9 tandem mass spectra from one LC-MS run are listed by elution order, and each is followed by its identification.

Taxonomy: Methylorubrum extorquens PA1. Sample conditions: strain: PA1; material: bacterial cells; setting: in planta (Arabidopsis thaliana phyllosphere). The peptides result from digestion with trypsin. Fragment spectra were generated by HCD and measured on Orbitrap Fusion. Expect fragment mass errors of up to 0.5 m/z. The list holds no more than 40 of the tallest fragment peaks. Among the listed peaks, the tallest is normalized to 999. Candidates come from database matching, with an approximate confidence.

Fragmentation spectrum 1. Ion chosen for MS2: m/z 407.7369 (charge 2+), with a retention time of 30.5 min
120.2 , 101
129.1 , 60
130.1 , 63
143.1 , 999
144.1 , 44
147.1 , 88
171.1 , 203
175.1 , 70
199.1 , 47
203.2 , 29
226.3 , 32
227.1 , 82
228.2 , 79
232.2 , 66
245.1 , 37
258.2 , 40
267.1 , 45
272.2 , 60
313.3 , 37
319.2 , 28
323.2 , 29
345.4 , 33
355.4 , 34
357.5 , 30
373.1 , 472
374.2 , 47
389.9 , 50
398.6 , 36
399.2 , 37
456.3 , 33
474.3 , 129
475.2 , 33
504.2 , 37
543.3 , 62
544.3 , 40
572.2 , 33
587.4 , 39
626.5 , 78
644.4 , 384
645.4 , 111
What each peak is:
* 147.1 = y1 +K
* 373.1 = y3 +PE
* 474.3 = y4 +T
* 587.4 = y5 +L
* 644.4 = y6 +G
* 171.1 = b2 +GL
* 228.2 = b3 +G
* 129.1 = y1-18
* 130.1 = y1-17
* 258.2 = y2-18
* 456.3 = y4-18
* 323.2 = b4-18
* 143.1 = a2
* 313.3 = a4
* 374.2 = y3 iso1
* 475.2 = y4 iso1
* 645.4 = y6 iso1
What it could be: {"GLGLTPEK": "99%"}
Intensity explained: 72%; Cleavages seen: 5 of 7; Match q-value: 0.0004

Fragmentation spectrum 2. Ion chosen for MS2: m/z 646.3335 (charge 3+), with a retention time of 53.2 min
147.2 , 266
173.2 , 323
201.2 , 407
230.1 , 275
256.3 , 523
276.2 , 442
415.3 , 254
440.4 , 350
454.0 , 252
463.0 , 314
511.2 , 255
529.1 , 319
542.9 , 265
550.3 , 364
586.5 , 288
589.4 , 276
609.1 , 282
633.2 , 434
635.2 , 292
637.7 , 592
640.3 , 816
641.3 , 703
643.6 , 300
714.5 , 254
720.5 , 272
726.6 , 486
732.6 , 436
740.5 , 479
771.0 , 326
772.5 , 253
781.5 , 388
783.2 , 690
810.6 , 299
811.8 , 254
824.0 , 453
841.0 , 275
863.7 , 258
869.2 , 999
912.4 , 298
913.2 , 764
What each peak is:
* 511.2 = y4
* 256.3 = y4(2+)
* 640.3 = y5 +E
* 810.6 = y7 +AV
* 726.6 = y13(2+)
* 869.2 = y16(2+) +GLD
* 912.4 = y17(2+) +S
* 609.1 = y17(3+)
* 201.2 = b2 +LS
* 529.1 = b10(2+)
* 863.7 = y8-18
* 173.2 = a2
What it could be: {"LSGLDDRDLAAAVEHQAR": "90%"}
Intensity explained: 33%; Cleavages seen: 7 of 17; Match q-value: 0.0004

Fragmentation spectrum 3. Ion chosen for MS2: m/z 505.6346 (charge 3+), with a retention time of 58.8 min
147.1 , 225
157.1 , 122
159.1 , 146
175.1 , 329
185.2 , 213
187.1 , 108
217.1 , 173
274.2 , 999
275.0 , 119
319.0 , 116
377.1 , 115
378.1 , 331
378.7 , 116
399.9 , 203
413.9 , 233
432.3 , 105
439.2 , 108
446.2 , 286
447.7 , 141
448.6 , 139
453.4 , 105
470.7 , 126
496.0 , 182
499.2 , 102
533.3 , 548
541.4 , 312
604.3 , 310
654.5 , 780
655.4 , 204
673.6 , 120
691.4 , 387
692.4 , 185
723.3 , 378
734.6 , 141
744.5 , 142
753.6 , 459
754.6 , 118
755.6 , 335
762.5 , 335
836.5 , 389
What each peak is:
* 175.1 = y1 +R
* 274.2 = y2 +V
* 446.2 = y4 +GD
* 533.3 = y5 +S
* 604.3 = y6 +A
* 691.4 = y7 +S
* 762.5 = y8 +A
* 541.4 = b5
* 654.5 = b6 +L
* 753.6 = b7 +V
* 157.1 = y1-18
* 655.4 = b6 iso1
* 692.4 = y7 iso1
* 754.6 = b7 iso1
What it could be: {"KSVLLLVASASGDVR": "99%"}
Intensity explained: 54%; Cleavages seen: 9 of 14; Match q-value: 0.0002

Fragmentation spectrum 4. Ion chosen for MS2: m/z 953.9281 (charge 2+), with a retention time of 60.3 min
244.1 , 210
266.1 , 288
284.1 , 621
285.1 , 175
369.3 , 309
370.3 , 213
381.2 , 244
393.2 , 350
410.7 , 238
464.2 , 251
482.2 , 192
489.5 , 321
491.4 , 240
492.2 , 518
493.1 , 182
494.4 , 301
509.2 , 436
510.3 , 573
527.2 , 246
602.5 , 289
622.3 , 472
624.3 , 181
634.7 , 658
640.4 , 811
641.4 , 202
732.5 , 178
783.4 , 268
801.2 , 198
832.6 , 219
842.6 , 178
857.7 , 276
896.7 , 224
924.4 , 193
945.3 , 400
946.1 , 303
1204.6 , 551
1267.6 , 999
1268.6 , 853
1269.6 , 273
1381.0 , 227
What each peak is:
* 489.5 = y4
* 924.4 = y7 +C(cam)C(cam)D
* 1267.6 = y10 +PVM(ox)
* 634.7 = y10(2+)
* 832.6 = y14(2+)
* 244.1 = b2 +QD
* 527.2 = b5 +PSV
* 640.4 = b6 +I
* 509.2 = b5-18
* 510.3 = b5-17
* 622.3 = b6-18
* 945.3 = parent-18(2+)
* 641.4 = b6 iso1
* 1268.6 = y10 iso1
What it could be: {"QDPSVIPVM(ox)C(cam)C(cam)DTVNR": "90%"}
Intensity explained: 48%; Cleavages seen: 5 of 15; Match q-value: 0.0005

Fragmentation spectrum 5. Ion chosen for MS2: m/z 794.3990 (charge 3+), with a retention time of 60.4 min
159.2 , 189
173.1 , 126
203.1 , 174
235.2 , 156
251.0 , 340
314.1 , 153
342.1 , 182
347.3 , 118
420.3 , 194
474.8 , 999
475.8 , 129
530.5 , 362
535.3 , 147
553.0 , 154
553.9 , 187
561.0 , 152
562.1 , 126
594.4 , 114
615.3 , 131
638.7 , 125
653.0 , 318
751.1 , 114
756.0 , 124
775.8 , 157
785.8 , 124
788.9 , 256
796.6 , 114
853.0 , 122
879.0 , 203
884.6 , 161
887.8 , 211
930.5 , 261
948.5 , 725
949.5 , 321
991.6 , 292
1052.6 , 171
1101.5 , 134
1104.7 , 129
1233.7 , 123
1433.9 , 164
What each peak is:
* 347.3 = y5(2+)
* 948.5 = y8 +PSA
* 474.8 = y8(2+)
* 991.6 = b8
* 1104.7 = b9 +L
* 553.0 = b9(2+)
* 1233.7 = b10 +E
* 653.0 = b11(2+) +A
* 1433.9 = b12 +E
* 930.5 = y8-18
* 751.1 = y13-18(2+)
* 251.0 = a2
* 788.9 = parent-18(3+)
* 949.5 = y8 iso1
What it could be: {"FMTVRVEQLEAEPSAMMQKR": "90%"}
Intensity explained: 51%; Cleavages seen: 6 of 19; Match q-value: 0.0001

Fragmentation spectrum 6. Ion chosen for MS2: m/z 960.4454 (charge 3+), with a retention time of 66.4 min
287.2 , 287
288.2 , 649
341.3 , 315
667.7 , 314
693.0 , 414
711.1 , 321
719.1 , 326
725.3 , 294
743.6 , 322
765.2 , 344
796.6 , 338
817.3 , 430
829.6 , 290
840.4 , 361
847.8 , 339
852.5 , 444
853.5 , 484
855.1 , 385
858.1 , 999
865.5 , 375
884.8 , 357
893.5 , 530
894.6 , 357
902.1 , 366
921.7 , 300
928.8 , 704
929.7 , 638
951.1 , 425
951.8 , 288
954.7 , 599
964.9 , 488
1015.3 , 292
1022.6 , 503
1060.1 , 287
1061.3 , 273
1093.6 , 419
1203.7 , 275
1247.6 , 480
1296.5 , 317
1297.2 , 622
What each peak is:
* 288.2 = y2 +LR
* 852.5 = y7
* 1022.6 = y9 +AV
* 1093.6 = y10 +A
* 1203.7 = y22(2+)
* 1247.6 = y23(2+) +S
* 287.2 = b3 +SAQ
* 765.2 = b14(2+)
* 858.1 = b16(2+) +AD
* 893.5 = b17(2+) +A
* 928.8 = b18(2+) +A
* 964.9 = b19(2+) +A
* 1296.5 = b25(2+) or y24(2+)
What it could be: {"SAQVSEGHDMDHYAADAAAVAQHLDLR at M+1": "90%"}
Intensity explained: 39%; Cleavages seen: 10 of 26

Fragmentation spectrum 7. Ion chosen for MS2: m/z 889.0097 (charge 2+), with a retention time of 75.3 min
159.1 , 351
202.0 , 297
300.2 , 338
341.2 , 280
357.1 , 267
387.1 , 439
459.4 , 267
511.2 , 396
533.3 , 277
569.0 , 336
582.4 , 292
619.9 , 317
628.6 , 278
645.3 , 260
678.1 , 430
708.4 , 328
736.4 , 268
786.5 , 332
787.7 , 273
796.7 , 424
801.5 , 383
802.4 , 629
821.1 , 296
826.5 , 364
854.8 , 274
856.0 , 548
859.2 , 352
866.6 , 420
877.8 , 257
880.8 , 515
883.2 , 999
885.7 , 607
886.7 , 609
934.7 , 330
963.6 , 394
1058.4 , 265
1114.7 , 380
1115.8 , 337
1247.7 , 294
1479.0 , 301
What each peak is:
* 459.4 = y4
* 885.7 = y8
* 1114.7 = y10 +TK
* 300.2 = b3 +SVL
* 387.1 = b4 +S
* 533.3 = b5-17
* 645.3 = b6-18
* 159.1 = a2
* 736.4 = a7
* 1115.8 = y10 iso1
What it could be: {"SVLSYLTKPLTDQIAK": "90%"}
Intensity explained: 23%; Cleavages seen: 5 of 15; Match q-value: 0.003

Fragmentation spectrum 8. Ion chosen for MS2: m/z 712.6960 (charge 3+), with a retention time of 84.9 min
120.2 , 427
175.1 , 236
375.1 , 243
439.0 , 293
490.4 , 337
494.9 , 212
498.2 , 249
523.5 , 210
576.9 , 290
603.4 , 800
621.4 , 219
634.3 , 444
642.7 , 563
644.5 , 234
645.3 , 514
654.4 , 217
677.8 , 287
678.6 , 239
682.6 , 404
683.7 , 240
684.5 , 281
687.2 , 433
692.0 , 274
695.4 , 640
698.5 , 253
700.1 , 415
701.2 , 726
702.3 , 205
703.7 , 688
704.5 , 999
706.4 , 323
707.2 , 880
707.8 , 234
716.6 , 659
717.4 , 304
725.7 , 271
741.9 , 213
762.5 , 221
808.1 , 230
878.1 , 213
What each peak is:
* 175.1 = y1 +R
* 375.1 = y3 +EA
* 490.4 = y4 +D
* 603.4 = y5 +I
* 716.6 = y6 +L
* 762.5 = b7
* 654.4 = b12(2+)
* 698.5 = y6-18
* 621.4 = y11-18(2+)
* 494.9 = b9-18(2+)
* 707.2 = parent-18(3+)
* 120.2 = immonium F
* 717.4 = y6 iso1
What it could be: {"GHHFAIVDEVDSILIDEAR": "90%"}
Intensity explained: 33%; Cleavages seen: 7 of 18; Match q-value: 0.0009

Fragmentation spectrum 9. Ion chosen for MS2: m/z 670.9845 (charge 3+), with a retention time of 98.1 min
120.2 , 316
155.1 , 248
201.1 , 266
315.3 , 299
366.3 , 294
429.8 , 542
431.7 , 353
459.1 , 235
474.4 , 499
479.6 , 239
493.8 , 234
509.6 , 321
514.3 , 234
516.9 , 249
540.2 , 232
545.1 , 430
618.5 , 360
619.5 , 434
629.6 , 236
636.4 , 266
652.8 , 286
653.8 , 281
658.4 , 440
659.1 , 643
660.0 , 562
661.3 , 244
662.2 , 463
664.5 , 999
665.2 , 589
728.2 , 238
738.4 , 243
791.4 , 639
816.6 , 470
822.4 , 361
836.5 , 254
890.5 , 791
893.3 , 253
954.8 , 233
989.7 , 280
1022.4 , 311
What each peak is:
* 545.1 = y5
* 791.4 = y7 +MD
* 890.5 = y8 +V
* 989.7 = y9 +V
* 822.4 = b7
* 893.3 = b8 +A
* 1022.4 = b9 +E
* 665.2 = parent-18(3+)
What it could be: {"C(cam)LTMGC(cam)VAEVVMDDGLIK": "90%"}
Intensity explained: 25%; Cleavages seen: 6 of 17; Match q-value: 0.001